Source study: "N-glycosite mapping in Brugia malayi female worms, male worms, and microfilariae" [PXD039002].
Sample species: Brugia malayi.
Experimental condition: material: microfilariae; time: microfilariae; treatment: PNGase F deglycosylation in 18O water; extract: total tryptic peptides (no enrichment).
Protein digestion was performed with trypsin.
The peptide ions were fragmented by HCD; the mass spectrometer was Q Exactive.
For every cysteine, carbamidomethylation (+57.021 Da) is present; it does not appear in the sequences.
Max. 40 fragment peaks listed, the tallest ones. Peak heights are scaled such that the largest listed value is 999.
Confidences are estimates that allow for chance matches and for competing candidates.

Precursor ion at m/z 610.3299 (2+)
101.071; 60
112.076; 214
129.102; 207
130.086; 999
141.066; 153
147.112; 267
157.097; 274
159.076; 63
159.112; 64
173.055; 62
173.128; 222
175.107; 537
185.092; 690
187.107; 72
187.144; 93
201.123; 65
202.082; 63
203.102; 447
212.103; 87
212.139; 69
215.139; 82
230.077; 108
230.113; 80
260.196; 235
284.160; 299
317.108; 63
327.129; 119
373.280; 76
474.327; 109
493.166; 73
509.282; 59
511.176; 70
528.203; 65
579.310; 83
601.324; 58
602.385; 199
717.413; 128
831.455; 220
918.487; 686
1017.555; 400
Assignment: TTVSNDGATILK, probability 0.99
Modifications: none
Calculated monoisotopic mass: 1218.6456 Da
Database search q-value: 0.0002
Precursor neutral mass: 1218.645 Da
Assigned peaks: 147.112 [y1+]; 260.196 [y2+]; 373.280 [y3+]; 474.327 [y4+]; 602.385 [y6+]; 717.413 [y7+]; 831.455 [y8+]; 918.487 [y9+]; 1017.555 [y10+]; 509.282 [y10++]; 203.102 [b2+]; 129.102 [y1-H2O+]; 130.086 [y1-NH3+]; 185.092 [b2-H2O+]; 284.160 [b3-H2O+]; 175.107 [a2+]; 601.324 [parent-H2O++]; 159.112 [int. VS-CO]; 173.055 [int. DG]; 173.128 [int. TV-CO]; 187.107 [int. VS]; 187.144 [int. TI-CO]; 201.123 [int. TV]; 202.082 [int. SN]; 212.103 [int. GAT-H2O]; 215.139 [int. TI]; 230.077 [int. ND]; 230.113 [int. GAT]; 317.108 [int. SND]